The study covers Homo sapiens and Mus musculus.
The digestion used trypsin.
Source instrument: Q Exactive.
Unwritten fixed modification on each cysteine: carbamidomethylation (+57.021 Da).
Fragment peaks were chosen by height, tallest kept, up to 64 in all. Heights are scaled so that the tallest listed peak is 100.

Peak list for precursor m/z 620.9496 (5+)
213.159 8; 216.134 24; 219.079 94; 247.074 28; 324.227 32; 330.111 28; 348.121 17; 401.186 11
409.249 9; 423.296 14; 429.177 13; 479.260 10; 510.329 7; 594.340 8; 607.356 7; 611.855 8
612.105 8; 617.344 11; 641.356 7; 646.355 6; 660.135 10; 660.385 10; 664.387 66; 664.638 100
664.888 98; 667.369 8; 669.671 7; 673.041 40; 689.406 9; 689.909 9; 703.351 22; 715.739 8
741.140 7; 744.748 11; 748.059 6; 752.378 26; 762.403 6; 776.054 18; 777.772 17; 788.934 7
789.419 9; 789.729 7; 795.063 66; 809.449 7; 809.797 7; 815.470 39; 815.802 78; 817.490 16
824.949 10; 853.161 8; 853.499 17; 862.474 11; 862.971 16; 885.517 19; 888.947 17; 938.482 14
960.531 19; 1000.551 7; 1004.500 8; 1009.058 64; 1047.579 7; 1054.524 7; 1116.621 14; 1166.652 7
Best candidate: DMTVPILVSKPPVFTGKDKTEPIKGFQK (near certain)
PTMs: none; Chemical formula: C143H234N34O40S; Theoretical neutral mass: 3099.7042 Da; Error: +2.4 ppm; Intensity explained: 51%; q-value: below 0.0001
Assigned peaks:
a(2) 219.079
b(2) 247.074
internal-PIL 324.227
b(3)-18 330.111
b(3) 348.121
y(7)^2+ 409.249
internal-VPIL 423.296
b(4)-18 429.177
y(4) 479.260
internal-PILVS 510.329
y(5) 607.356
precursor-18^5+ 617.344
y(18)^3+ 673.041
y(19)^3+ 715.739
y(20)^3+ 744.748
y(21)^3+ 777.772
y(14)^2+ 788.934
y(22)^3+ 815.470
y(22)^3+ M+1 815.802
y(7) 817.490
y(23)^3+ 853.161
y(23)^3+ M+1 853.499
y(15)^2+ 862.474
y(15)^2+ M+1 862.971
y(24)^3+ 885.517
y(17)^2+ 960.531
y(18)-17^2+ 1000.551
y(18)^2+ 1009.058
y(9) 1047.579
y(20)^2+ 1116.621